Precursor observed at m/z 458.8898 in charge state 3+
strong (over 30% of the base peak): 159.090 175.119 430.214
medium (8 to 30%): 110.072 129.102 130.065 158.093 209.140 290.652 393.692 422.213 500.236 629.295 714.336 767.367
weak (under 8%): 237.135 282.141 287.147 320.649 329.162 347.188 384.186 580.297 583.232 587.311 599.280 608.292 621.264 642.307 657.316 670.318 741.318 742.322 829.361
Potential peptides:
1) HVQGWPADHAEK | very strong, 99%
PTMs: none; Elemental formula: C61H87N19O18; Mass error: -0.1 ppm; Share of listed intensity explained: 36%; Protein match: WW domain-containing adapter protein with coiled-coil (Wac, Q924H7); Position in protein: 569-580; Taxon: Mus musculus; Observed mass: 1373.648 Da; Order taken from the database: H1-V2, Q3-G4, D8-H9, A10-K12
Annotated peaks:
110.072  imm H
129.102  y(1)-H2O
159.090  imm W
209.140  a(2)
237.135  b(2)
347.188  y(3)
384.186  y(7)^2
422.213  b(4)
580.297  a(5)
599.280  y(5)
608.292  b(5)
621.264  internal PADHAE
670.318  y(6)
767.367  y(7)

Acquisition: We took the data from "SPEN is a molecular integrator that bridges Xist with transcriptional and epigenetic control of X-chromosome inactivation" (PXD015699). Origin (species): Mus musculus. Sample details: material: nuclear extract; extract: GFP-trap immunoprecipitate. Enzymatic digestion was performed using trypsin. Note that the data were acquired on Q Exactive HF-X with HCD fragmentation.